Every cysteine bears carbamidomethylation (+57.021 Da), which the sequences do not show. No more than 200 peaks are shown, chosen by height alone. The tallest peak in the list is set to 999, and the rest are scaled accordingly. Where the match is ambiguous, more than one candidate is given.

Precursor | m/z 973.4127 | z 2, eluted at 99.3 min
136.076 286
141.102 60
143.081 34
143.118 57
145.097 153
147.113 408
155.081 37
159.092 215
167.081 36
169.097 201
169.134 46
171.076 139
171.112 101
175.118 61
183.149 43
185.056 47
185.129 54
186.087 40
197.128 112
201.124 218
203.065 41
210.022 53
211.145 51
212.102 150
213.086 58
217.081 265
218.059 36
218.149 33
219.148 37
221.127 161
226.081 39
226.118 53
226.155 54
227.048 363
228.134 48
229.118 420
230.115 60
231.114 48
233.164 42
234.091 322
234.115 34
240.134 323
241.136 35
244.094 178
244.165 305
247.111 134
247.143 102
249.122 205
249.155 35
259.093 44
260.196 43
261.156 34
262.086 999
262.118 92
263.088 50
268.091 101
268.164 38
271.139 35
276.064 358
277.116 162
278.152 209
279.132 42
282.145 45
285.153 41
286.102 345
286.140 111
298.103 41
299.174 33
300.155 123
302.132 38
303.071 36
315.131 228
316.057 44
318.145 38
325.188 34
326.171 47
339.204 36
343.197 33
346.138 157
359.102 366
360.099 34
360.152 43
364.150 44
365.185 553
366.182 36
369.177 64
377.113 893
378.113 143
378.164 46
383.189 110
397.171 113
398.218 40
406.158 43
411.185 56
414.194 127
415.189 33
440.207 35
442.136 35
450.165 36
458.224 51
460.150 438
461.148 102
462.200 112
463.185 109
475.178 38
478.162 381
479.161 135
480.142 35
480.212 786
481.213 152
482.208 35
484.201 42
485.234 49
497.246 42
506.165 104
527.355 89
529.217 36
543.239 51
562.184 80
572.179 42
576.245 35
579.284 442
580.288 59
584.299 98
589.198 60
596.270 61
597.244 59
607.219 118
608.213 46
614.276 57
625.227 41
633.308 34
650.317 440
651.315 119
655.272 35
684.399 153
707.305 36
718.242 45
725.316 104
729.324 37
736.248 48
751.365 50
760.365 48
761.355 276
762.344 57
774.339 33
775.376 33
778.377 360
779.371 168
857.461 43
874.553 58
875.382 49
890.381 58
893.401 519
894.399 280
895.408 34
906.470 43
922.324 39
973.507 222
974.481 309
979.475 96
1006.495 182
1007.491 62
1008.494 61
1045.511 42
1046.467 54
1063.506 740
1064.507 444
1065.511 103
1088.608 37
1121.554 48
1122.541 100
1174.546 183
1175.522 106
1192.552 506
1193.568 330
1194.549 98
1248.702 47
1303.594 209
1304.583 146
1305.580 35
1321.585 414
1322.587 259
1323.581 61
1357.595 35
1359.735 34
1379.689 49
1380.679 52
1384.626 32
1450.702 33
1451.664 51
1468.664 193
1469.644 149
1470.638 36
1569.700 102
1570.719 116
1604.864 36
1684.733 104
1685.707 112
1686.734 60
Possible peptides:
  TCDTFEEGIDQAVDSMK (firm)
Molecular formula: C79H124N20O33S2; Precursor mass error: +1.4 ppm; Intensity explained: 62%; Cleavages seen: 15 of 16; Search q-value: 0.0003; Precursor neutral mass: 1944.811 Da
Assigned peaks:
262.086 → b(2)
377.113 → b(3)
480.212 → y(4)
1063.506 → y(10)
365.185 → y(3)
893.401 → y(8)
1192.552 → y(11)
1064.507 → y(10) iso1
579.284 → y(5)
650.317 → y(6)
460.150 → b(4)-H2O
229.118 → int(ID)
1321.585 → y(12)
147.113 → y(1)
478.162 → b(4)
359.102 → b(3)-H2O
778.377 → y(7)
276.064 → int(CD)
234.091 → a(2)
894.399 → y(8) iso1
761.355 → y(7)-NH3
217.081 → int(DT)
1322.587 → y(12) iso1
315.131 → int(DQA)
201.124 → int(ID-CO)
278.152 → y(2)
1303.594 → y(12)-H2O
249.122 → int(TF)
1468.664 → y(13)
1174.546 → y(11)-H2O
1006.495 → y(9)
244.094 → int(DQ)
277.116 → int(FE)
221.127 → int(TF-CO)
346.138 → int(DTF-H2O)
481.213 → y(4) iso1
378.113 → b(3) iso1
479.161 → b(4) iso1
300.155 → int(EGI)
651.315 → y(6) iso1
607.219 → b(5)-H2O
462.200 → y(4)-H2O
286.140 → int(GID)
463.185 → y(4)-NH3
1175.522 → y(11)-NH3
1684.733 → y(15)
1065.511 → y(10) iso2
461.148 → b(4)-H2O iso1
1569.700 → y(14)
171.112 → int(GI)
1007.491 → y(9) iso1
1008.494 → y(9) iso2
1323.581 → y(12) iso2
580.288 → y(5) iso1
143.118 → int(GI-CO)
263.088 → b(2) iso1
875.382 → y(8)-H2O
760.365 → y(7)-H2O
231.114 → int(TF-H2O)
185.056 → int(DS-H2O)
378.164 → int(TFE)
282.145 → int(EGI-H2O)
364.150 → int(DTF)
259.093 → int(EE)
406.158 → int(FEE)
1045.511 → y(10)-H2O
203.065 → int(DS)
625.227 → b(5)
922.324 → b(8)-H2O
302.132 → int(VDS)
450.165 → a(4)
895.408 → y(8) iso2
299.174 → int(QAV)

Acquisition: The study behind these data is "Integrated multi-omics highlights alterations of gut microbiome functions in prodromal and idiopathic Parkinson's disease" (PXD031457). Fecal proteins reduced (DTT), alkylated (iodoacetamide), SP3 bead clean-up, trypsin digestion, two peptide elution fractions; nanoLC on Acclaim PepMap C18 coupled via TriVersa NanoMate to Q Exactive HF, full MS 350-1550 m/z at 120,000 resolution, label-free. Recorded for this sample: organism: human gut metagenome; material: feces. The protease here was trypsin. The instrument in this experiment was Q Exactive HF.